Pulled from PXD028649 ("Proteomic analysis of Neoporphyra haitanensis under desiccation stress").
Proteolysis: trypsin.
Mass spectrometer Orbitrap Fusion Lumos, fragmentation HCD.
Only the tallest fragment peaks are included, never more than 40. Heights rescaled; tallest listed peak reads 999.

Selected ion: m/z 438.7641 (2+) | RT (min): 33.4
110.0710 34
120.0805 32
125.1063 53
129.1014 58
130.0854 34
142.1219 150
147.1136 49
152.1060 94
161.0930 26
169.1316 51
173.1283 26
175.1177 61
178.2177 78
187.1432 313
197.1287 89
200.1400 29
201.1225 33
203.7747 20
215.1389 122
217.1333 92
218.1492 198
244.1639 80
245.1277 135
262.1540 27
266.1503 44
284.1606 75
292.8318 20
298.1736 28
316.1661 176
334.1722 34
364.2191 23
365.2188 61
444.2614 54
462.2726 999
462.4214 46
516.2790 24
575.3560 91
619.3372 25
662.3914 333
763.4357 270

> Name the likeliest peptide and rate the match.
LTSLPFAK (prob. 99%)

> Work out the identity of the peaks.
120.0805 immonium F
129.1014 y1-H2O
130.0854 y1-NH3
147.1136 y1
187.1432 a2
197.1287 b2-H2O
200.1400 y2-H2O
201.1225 y2-NH3
215.1389 b2
217.1333 internal PF-CO
218.1492 y2
245.1277 internal PF
284.1606 b3-H2O
316.1661 internal PFA
365.2188 y3
444.2614 y4-H2O
462.2726 y4
575.3560 y5
662.3914 y6
763.4357 y7

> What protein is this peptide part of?
Uncharacterized protein (I4F81_007391, A0ACC3C401, Pyropia yezoensis), residues 116 to 123.

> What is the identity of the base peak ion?
m/z: 462.2726 | Ion: y4 | Description: the last 4 residues (PFAK), charge 1+